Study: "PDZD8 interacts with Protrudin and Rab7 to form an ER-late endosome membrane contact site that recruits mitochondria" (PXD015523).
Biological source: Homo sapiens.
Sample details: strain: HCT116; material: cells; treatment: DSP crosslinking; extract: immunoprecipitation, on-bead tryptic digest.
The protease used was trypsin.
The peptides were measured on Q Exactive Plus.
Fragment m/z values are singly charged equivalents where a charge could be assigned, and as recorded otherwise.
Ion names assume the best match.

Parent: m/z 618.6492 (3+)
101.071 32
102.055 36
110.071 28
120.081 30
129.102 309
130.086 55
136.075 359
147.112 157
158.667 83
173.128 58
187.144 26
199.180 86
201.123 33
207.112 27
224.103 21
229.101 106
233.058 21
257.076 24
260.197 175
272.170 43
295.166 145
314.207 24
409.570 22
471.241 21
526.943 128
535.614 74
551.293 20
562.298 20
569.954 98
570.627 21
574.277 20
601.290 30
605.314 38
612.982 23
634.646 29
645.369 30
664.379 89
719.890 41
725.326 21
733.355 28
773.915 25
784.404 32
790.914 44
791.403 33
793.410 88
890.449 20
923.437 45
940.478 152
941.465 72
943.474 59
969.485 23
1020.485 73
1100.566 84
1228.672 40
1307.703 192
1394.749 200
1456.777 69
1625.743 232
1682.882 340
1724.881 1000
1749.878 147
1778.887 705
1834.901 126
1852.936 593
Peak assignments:
147.112 y1 +K
260.197 y2 +L
605.314 y5 +ETD
890.449 y8 +GEV
1100.566 y10 +PL
1228.672 y11 +K
664.379 y12^2 +V
1456.777 y13 +E
793.410 y14^2 +E
1682.882 y15 +P
129.102 y1-18
130.086 y1-17
719.890 y13-18^2
784.404 y14-18^2
612.982 precursor-17^3
102.055 imm E
Candidate peptides:
  NGPEEVKPLGEVETDLK (0.90)
Chemical formula: C80H132N20O30
Theoretical neutral mass: 1852.9418 Da
Mass error: -8.6 ppm
Intensity explained: 23%
Bonds covered: 10 of 16
Source protein: Transcription factor TFIIIB component B'' homolog (BDP1, A6H8Y1)
Protein positions: 942-958
Precursor neutral mass: 1852.926 Da
Order taken from the database: N1-G2, P8-L9, G10-V12, E13-D15